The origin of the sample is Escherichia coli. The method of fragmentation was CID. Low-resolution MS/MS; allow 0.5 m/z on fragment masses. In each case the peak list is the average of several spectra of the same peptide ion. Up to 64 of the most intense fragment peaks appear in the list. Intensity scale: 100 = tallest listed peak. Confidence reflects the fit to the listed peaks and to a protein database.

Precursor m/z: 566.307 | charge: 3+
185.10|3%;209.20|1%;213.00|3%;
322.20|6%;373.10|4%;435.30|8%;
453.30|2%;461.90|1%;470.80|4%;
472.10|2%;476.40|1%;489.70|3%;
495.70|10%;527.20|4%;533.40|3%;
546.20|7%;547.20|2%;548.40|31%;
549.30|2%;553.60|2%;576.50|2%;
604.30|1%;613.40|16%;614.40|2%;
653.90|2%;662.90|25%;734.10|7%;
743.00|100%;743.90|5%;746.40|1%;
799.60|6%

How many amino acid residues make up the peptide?
16 residues long.

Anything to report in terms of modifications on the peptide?
Yes. To be listed: carbamidomethylation on C3.

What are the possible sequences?
VLC[Carbamidomethyl]VTALGHTVAEAQK (near certain)

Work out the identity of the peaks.
m/z 185.10: a(2)
m/z 213.00: b(2)
m/z 373.10: b(3)
m/z 470.80: y(9)++
m/z 495.70: y(14)+++
m/z 533.40: y(15)+++
m/z 546.20: y(5)
m/z 547.20: y(5) iso1
m/z 576.50: b(11)++
m/z 613.40: y(12)++
m/z 662.90: y(13)++
m/z 743.00: y(14)++
m/z 799.60: y(15)++

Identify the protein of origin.
Phosphoribosylamine--glycine ligase (purD, P15640), residues 384 to 399.